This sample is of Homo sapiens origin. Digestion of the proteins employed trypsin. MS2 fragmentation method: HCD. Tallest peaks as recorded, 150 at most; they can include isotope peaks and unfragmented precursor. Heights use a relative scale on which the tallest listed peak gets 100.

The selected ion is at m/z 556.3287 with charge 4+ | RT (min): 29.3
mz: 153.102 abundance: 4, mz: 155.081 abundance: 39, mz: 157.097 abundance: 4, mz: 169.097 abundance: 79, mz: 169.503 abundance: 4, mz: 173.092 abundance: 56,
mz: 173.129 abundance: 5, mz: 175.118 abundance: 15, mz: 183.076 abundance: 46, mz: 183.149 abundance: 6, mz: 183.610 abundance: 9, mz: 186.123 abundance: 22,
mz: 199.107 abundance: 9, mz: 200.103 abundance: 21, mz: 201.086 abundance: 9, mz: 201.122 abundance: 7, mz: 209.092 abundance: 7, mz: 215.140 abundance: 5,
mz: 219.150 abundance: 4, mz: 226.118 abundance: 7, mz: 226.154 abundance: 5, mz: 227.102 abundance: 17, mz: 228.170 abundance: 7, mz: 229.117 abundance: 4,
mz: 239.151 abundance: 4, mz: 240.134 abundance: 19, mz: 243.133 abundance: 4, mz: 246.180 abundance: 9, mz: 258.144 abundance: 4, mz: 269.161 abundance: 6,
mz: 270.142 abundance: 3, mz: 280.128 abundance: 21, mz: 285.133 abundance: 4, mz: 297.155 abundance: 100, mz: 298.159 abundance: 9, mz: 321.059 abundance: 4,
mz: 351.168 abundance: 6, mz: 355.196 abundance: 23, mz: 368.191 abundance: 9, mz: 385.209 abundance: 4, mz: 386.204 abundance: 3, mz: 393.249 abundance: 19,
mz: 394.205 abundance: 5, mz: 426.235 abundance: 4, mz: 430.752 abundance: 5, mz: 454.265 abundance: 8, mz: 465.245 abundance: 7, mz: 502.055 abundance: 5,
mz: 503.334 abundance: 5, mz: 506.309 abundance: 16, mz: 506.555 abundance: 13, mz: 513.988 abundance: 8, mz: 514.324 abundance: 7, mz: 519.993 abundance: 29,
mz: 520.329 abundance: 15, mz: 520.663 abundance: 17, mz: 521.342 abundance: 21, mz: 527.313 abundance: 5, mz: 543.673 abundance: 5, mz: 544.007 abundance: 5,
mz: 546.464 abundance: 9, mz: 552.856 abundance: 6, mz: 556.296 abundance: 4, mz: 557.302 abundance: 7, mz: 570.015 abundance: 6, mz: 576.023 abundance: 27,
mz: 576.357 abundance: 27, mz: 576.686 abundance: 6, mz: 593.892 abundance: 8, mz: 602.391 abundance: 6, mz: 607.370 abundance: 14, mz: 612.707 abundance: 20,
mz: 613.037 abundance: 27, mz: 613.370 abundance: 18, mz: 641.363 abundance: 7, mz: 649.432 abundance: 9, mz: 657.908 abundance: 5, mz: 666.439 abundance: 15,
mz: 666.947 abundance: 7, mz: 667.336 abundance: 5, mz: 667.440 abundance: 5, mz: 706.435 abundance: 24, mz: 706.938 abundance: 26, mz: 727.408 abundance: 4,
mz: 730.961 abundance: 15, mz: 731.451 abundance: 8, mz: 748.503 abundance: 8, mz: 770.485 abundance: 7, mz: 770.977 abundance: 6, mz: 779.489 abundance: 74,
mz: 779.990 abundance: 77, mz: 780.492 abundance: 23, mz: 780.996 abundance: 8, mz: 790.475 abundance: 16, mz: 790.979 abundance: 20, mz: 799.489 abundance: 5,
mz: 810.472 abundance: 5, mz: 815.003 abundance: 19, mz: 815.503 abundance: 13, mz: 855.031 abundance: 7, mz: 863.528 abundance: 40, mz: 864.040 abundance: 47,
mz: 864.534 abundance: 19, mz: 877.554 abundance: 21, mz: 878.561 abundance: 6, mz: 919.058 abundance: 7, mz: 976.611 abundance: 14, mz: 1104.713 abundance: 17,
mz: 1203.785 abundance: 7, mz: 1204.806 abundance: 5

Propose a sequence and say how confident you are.
EAPAQPAPEKVKVEVKKFVK
Conf.: 99%

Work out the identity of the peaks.
297.155 → int(PAQ)
779.990 → y13^2 isotope
779.489 → y13^2
173.092 → a2
183.076 → b2-18
863.528 → y15^2
519.993 → y13^3
576.023 → y15^3
576.357 → y15^3 isotope
355.196 → int(PEK)
780.492 → y13^2 2nd isotope
877.554 → y7
521.342 → y4
280.128 → b3-18
240.134 → int(APA)
815.003 → y14^2
393.249 → y3
520.663 → y13^3 2nd isotope
1104.713 → y9
506.309 → y18^4
666.439 → y11^2
730.961 → y12^2
520.329 → y13^3 isotope
976.611 → y8
506.555 → y18^4 isotope
815.503 → y14^2 isotope
246.180 → y2
298.159 → int(PAQ) isotope
649.432 → y5
201.086 → b2
368.191 → int(APAQ)
780.996 → y13^2 3rd isotope
454.265 → int(PEKV)
748.503 → y6
919.058 → y16-17^2
770.485 → y13-18^2
465.245 → int(PAQPA)
1203.785 → y10
228.170 → y2-18
666.947 → y11^2 isotope
770.977 → y13-17^2
576.686 → y15^3 2nd isotope
351.168 → b4-18
552.856 → y9^2
878.561 → y7 isotope
602.391 → y10^2
394.205 → int(PAQP)
543.673 → y14^3
544.007 → y14^3 isotope
503.334 → y4-18
426.235 → int(APEK)
270.142 → a3